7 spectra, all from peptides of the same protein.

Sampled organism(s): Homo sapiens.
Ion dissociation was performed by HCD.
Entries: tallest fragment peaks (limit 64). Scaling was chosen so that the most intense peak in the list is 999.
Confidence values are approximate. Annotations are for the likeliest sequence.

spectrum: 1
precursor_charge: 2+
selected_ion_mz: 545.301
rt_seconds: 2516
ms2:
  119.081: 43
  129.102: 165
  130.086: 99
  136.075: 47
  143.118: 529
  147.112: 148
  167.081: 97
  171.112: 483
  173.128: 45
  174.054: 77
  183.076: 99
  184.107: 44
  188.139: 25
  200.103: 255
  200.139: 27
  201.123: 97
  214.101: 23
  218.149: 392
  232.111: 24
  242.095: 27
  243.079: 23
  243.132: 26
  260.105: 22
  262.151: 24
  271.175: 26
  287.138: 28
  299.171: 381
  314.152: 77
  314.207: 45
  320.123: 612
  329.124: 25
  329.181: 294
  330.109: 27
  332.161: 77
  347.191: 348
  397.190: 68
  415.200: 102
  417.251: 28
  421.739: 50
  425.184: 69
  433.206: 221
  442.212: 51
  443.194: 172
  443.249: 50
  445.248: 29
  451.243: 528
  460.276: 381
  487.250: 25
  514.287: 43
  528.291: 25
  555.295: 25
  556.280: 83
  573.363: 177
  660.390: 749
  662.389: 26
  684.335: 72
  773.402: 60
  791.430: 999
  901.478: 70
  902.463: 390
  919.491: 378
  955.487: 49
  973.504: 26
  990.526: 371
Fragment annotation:
147.112  y1
218.149  y2
347.191  y3
460.276  y4
573.363  y5
660.390  y6
791.430  y7
919.491  y8
990.526  y9
171.112  b2
299.171  b3
129.102  y1-H2O
130.086  y1-NH3
200.139  y2-H2O
201.123  y2-NH3
329.181  y3-H2O
443.249  y4-NH3
901.478  y8-H2O
902.463  y8-NH3
451.243  y8-H2O++
973.504  y9-NH3
487.250  y9-NH3++
143.118  a2
271.175  a3
200.103  int AQ
232.111  int QM-CO
243.132  int IE
260.105  int QM
314.152  int MSL-H2O
314.207  int SLI
332.161  int MSL
445.248  int MSLI
Rank 1: VAQMSLIEAK (prob. 99%)

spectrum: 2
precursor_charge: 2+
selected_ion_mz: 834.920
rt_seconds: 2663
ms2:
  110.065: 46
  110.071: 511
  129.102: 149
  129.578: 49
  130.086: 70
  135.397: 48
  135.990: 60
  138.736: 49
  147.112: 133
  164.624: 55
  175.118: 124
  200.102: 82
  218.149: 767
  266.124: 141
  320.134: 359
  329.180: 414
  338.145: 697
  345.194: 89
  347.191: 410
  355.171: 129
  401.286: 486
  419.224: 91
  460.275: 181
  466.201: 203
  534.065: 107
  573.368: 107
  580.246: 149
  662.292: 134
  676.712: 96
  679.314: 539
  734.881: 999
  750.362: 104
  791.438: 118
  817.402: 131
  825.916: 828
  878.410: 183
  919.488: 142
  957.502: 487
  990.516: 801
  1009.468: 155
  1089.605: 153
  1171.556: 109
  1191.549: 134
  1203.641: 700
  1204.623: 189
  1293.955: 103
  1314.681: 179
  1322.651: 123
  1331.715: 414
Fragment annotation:
147.112  y1
218.149  y2
347.191  y3
460.275  y4
573.368  y5
791.438  y7
919.488  y8
990.516  y9
1089.605  y10
1203.641  y11
1331.715  y12
734.881  y13++
338.145  b3
466.201  b4
580.246  b5
679.314  b6
750.362  b7
878.410  b8
1322.651  b12
129.102  y1-H2O
130.086  y1-NH3
329.180  y3-H2O
1314.681  y12-NH3
320.134  b3-H2O
662.292  b6-NH3
1191.549  b11-H2O
825.916  precursor-H2O++
200.102  int AQ
266.124  int HQ
110.071  imm. H
Rank 1: EAHQNVAQMSLIEAK (prob. 99%)

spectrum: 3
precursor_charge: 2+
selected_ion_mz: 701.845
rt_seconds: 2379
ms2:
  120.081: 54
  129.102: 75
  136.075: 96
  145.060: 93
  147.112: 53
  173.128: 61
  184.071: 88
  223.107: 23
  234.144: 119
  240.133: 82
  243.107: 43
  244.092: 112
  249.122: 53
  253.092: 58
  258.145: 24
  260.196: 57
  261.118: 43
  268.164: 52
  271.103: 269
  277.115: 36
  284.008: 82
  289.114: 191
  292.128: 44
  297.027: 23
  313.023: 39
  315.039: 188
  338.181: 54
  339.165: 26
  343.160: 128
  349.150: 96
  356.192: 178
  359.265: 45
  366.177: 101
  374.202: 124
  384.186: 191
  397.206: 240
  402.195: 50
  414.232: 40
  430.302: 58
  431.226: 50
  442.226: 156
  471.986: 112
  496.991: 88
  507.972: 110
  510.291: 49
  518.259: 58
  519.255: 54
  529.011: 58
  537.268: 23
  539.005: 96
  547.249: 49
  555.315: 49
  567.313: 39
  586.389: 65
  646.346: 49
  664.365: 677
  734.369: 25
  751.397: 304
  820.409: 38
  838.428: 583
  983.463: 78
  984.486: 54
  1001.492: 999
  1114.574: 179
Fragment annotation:
147.112  y1
234.144  y2
397.206  y3
510.291  y4
567.313  y5
664.365  y6
751.397  y7
838.428  y8
1001.492  y9
1114.574  y10
145.060  b2
289.114  b4
402.195  b5
129.102  y1-H2O
734.369  y7-NH3
184.071  b3-H2O
271.103  b4-H2O
384.186  b5-H2O
547.249  b6-H2O
261.118  a4
374.202  a5
240.133  int GSI-H2O
258.145  int GSI
268.164  int PGL
431.226  int PGLY
518.259  int PGLYS
136.075  imm. Y
Rank 1: GSGSIYSSPGLYSK (prob. 99%)

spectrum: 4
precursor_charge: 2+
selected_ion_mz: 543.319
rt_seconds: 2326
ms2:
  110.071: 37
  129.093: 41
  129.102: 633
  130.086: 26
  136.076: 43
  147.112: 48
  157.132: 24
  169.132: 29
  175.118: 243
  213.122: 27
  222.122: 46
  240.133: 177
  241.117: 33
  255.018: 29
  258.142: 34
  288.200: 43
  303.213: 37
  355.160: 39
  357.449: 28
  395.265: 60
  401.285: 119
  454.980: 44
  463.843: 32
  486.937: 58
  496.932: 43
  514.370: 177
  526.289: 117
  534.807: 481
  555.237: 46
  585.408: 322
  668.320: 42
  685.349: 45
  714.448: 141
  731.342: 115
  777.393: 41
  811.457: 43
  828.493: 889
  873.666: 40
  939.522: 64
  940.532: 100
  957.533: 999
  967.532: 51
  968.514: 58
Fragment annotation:
175.118  y1
288.200  y2
401.285  y3
514.370  y4
585.408  y5
714.448  y6
828.493  y7
957.533  y8
258.142  b2
685.349  b6
811.457  y7-NH3
939.522  y8-H2O
240.133  b2-H2O
241.117  b2-NH3
355.160  b3-NH3
555.237  b5-NH3
668.320  b6-NH3
534.807  precursor-NH3++
Rank 1: KENEALLLR (prob. 99%)

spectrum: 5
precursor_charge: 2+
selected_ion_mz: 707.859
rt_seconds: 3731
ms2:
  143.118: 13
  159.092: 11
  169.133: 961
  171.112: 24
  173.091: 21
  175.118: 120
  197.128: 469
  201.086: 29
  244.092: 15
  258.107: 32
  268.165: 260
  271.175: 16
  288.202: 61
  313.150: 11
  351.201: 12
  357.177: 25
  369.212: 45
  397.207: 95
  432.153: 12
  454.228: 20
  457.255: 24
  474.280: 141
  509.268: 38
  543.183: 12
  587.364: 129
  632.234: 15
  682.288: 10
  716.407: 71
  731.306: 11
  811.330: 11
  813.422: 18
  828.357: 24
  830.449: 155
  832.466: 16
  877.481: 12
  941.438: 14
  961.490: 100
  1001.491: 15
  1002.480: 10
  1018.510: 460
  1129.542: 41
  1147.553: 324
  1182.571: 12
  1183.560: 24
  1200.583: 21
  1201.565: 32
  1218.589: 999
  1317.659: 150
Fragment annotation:
175.118  y1
288.202  y2
474.280  y3
587.364  y4
716.407  y5
830.449  y6
961.490  y7
1018.510  y8
1147.553  y9
1218.589  y10
1317.659  y11
197.128  b2
268.165  b3
397.207  b4
454.228  b5
828.357  b8
941.438  b9
271.175  y2-NH3
457.255  y3-NH3
813.422  y6-NH3
1001.491  y8-NH3
1129.542  y9-H2O
1200.583  y10-H2O
1201.565  y10-NH3
682.288  b7-NH3
811.330  b8-NH3
169.133  a2
369.212  a4
143.118  int VA-CO
171.112  int VA
173.091  int AE-CO
201.086  int AE
244.092  int NE
258.107  int AEG
357.177  int NEI
432.153  int EGMN
159.092  imm. W
Rank 1: PVAEGMNEIWLR (prob. 99%)

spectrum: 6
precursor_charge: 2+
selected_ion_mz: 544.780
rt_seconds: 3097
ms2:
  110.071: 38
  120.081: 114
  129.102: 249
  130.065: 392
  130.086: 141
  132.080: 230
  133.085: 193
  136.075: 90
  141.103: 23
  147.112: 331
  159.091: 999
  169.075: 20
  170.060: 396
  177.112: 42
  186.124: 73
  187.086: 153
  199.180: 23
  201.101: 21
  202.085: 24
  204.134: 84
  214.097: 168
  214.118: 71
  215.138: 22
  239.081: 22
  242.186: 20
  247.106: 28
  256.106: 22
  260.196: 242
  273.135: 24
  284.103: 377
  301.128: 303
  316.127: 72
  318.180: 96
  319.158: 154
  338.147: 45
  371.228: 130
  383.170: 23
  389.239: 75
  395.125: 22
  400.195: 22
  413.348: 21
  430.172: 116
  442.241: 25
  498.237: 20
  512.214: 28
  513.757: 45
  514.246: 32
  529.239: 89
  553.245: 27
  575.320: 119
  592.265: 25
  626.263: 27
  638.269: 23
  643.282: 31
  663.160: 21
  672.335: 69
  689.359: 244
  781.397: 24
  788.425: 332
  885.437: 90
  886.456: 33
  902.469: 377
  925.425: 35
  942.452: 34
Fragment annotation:
147.112  y1
260.196  y2
389.239  y3
575.320  y4
689.359  y5
788.425  y6
902.469  y7
301.128  b2
400.195  b3
514.246  b4
942.452  b7
129.102  y1-H2O
130.086  y1-NH3
242.186  y2-H2O
371.228  y3-H2O
672.335  y5-NH3
885.437  y7-NH3
284.103  b2-NH3
383.170  b3-NH3
925.425  b7-NH3
273.135  a2
186.124  int NV-CO
214.118  int NV
316.127  int WE
430.172  int NWE
529.239  int VNWE
159.091  imm. W
Rank 1: WNVNWEIK (prob. 99%)

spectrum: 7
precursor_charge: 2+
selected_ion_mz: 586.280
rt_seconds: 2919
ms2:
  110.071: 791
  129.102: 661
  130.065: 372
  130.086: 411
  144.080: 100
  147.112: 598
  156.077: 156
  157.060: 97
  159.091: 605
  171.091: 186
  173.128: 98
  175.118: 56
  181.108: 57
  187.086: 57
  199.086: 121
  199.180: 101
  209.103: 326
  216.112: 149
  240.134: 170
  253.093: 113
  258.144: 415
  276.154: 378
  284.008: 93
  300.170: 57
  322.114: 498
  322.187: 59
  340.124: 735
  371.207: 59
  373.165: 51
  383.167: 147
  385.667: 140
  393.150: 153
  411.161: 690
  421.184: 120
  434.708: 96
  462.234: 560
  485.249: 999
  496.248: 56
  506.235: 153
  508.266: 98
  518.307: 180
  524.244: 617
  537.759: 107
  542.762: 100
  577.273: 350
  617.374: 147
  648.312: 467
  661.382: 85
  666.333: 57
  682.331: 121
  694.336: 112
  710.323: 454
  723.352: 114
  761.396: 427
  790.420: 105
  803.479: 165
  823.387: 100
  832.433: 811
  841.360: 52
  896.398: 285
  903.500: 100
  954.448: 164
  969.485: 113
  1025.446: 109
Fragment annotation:
147.112  y1
276.154  y2
462.234  y3
648.312  y4
761.396  y5
832.433  y6
969.485  y7
485.249  y7++
542.762  y8++
340.124  b3
411.161  b4
524.244  b5
710.323  b6
896.398  b7
1025.446  b8
129.102  y1-H2O
130.086  y1-NH3
258.144  y2-H2O
322.114  b3-H2O
393.150  b4-H2O
506.235  b5-H2O
383.167  a4
496.248  a5
682.331  a6
577.273  precursor-H2O++
181.108  int HA-CO
209.103  int HA
253.093  int DH
300.170  int LW
322.187  int HAL
371.207  int ALW
373.165  int WW
508.266  int HALW
110.071  imm. H
159.091  imm. W
Rank 1: SDHALWWEK (prob. 99%)

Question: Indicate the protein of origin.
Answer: Fermitin family homolog 2 (FERMT2, Q96AC1).

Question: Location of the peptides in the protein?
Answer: SDHALWWEK (59-67), GSGSIYSSPGLYSK (174-187), KENEALLLR (265-273), PVAEGMNEIWLR (446-457), EAHQNVAQMSLIEAK (541-555), VAQMSLIEAK (546-555), WNVNWEIK (615-622).

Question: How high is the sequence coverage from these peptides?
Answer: They cover 10% of the protein, 67 of its 680 residues.